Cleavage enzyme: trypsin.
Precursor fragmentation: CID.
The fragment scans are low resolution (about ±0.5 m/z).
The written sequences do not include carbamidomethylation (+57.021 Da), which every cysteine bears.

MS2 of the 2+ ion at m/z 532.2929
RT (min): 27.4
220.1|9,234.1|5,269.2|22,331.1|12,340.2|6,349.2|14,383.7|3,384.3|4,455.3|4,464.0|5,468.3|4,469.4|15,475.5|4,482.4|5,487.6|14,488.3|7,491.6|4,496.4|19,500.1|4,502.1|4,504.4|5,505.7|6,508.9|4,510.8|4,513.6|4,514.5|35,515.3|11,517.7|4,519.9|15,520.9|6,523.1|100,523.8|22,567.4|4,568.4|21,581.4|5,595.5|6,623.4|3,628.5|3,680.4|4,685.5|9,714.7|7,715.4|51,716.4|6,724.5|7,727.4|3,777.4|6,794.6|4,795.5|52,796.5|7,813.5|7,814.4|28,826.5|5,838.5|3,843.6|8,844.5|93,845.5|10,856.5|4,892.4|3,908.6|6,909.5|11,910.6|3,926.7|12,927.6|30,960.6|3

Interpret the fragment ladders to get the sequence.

For the precursor at m/z 532.2929 in charge state 2+, the neutral mass is 1062.571 Da.

y ions read from the C-terminal end; the starting point is water plus a proton (19.018):
y2 269.2: +250.2 = tentatively H + L/I, or S + Y, order unknown
y3 384.3: +115.1 = D
y? 685.5: +301.2 = tentatively D + W, order unknown
y? 814.4: +128.9 = E
y? 927.6: +113.2 = L/I
Delta mass, final y ion to intact peptide (MH+): 136.0 = a stretch that the mass alone does not identify

b series, N-terminal residue first, counted from a proton (1.007):
b? 581.4: +580.4 = a stretch that the mass alone does not identify
b? 680.4: +99.0 = V
b? 795.5: +115.1 = D
b? 909.5: +114.0 = N
The last b ion falls 136.1 short of MH+ minus water, which corresponds to a stretch that the mass alone does not identify

Given the precursor mass, the b ion at 581.4 and the y ion at 685.5 break bonds that are 202.3 apart: tentatively A + M, or D + S, or T + T, order unknown

These singly charged ions give only part of the sequence: <136.0>LE<202.3>VDN<136.1>. Each L may be isoleucine.

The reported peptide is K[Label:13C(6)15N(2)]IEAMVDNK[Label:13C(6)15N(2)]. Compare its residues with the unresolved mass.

Gap 136.0 -> K[Label:13C(6)15N(2)] (136.109)
Gap 202.3 -> AM (202.078)
Gap 136.1 -> K[Label:13C(6)15N(2)] (136.109)
The whole peptide comes to 1062.571 Da, against 1062.571 measured.

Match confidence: secure, 99%
Ion assignments: y2 at 269.2, y3 at 384.3, p-H2O^2+ at 523.1, b5 at 581.4, b6 at 680.4, y6 at 685.5, b7-H2O at 777.4, b7 at 795.5, y7 at 814.4, b8 at 909.5, y8 at 927.6